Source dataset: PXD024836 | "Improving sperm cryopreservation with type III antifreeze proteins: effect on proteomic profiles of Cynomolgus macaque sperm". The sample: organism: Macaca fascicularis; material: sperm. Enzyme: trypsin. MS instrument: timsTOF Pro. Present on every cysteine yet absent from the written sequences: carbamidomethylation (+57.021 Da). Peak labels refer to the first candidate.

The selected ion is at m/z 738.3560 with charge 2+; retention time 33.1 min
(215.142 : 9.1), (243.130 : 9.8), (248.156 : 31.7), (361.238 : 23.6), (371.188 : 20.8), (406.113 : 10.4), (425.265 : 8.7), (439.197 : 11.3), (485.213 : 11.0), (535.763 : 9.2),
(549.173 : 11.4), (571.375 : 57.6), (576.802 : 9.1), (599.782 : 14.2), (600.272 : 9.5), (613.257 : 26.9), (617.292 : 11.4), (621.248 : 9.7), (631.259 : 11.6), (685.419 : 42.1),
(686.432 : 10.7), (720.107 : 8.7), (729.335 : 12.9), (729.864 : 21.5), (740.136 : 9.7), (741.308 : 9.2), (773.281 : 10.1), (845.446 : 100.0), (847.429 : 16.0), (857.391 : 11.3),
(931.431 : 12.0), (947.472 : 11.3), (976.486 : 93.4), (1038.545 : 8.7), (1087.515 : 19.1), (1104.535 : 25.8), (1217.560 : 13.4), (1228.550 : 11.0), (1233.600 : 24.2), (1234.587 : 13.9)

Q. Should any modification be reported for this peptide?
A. No, there is none to report.

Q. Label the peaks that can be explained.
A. 243.13 -> b2, 248.16 -> y2, 361.24 -> y3, 371.19 -> internal-LEQ, 406.11 -> internal-MCN, 485.21 -> internal-CNPI, 549.17 -> internal-EQMC, 571.38 -> y5, 613.26 -> b5-H2O, 617.29 -> y10 2+, 631.26 -> b5, 685.42 -> y6, 773.28 -> b6-H2O, 845.45 -> y7, 976.49 -> y8, 1087.52 -> y9-NH3, 1104.54 -> y9, 1228.55 -> b10

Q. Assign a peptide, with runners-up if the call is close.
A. ELEQMCNPIITK
Certainty: 0.99

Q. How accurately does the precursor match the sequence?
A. Taking 738.3653 as the calculated m/z, the error equals -12.6 ppm.

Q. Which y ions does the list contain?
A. y2, y3, y5, y6, y7, y8, y9 and y10.

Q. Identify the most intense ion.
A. m/z 845.446 is identified as y7, representing the last 7 residues (CNPIITK), charge 1+.